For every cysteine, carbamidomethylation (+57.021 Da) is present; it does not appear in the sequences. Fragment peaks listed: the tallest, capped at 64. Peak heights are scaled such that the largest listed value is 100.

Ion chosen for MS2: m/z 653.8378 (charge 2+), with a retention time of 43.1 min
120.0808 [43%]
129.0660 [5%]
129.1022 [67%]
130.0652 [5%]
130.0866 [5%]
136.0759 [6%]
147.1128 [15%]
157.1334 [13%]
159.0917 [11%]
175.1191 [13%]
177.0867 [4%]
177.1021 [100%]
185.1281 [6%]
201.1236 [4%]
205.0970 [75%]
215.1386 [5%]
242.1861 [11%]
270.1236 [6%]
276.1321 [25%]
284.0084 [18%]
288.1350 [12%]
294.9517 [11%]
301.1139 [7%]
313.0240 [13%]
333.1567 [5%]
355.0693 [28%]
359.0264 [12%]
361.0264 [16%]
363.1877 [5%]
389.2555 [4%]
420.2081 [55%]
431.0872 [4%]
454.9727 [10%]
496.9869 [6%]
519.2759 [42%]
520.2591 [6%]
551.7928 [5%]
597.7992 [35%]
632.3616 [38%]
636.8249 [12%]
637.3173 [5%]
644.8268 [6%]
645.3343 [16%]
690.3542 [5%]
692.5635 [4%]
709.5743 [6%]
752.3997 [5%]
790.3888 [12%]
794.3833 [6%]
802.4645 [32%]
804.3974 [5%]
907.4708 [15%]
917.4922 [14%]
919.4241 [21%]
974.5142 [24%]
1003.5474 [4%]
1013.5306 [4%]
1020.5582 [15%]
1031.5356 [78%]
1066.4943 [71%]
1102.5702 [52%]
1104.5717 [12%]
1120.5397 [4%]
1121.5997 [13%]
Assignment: GFAGGDGLLVGSEK (prob. 99%)
PTMs: none; Mass error: +3.5 ppm; Matched intensity: 52%; Bonds covered: 10 of 13; Residues the ladder does not order: G1-F2, G7-L8, S12-E13
Identified fragments: 147.1128 is y1, 363.1877 is y3, 420.2081 is y4, 519.2759 is y5, 632.3616 is y6, 802.4645 is y8, 917.4922 is y9, 974.5142 is y10, 1102.5702 is y12, 551.7928 is y12++, 205.0970 is b2, 276.1321 is b3, 333.1567 is b4, 129.1022 is y1-H2O, 130.0866 is y1-NH3, 1013.5306 is y11-H2O, 177.1021 is a2, 644.8268 is precursor-H2O++, 129.0660 is internal-AG, 301.1139 is internal-AGGD, 120.0808 is F immonium

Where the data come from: Organism of origin: Homo sapiens. The spectra were recorded with HCD fragmentation.